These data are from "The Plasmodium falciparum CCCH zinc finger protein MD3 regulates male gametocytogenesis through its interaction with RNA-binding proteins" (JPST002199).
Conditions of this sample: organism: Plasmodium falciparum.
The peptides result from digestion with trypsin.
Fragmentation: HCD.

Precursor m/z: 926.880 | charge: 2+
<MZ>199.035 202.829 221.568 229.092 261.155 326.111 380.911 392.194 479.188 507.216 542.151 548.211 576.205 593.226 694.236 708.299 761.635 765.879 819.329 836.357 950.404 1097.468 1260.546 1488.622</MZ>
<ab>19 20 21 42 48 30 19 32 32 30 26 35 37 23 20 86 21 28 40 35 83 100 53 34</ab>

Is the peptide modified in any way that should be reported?
No, there is none to report.

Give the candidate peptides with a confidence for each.
1. YSNNNYFNQSNDMNK (confidence 0.99)

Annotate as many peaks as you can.
1097.468 is y9, 708.299 is y6, 950.404 is y8, 1260.546 is y10, 261.155 is y2, 229.092 is int(NN), 819.329 is y7-NH3, 576.205 is b5-NH3, 836.357 is y7, 1488.622 is y12, 392.194 is y3, 479.188 is b4, 507.216 is y4, 593.226 is b5

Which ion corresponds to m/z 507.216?
For m/z 507.216, the assignment is y4: the last 4 residues (DMNK), charge 1+.

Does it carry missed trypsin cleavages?
None were missed.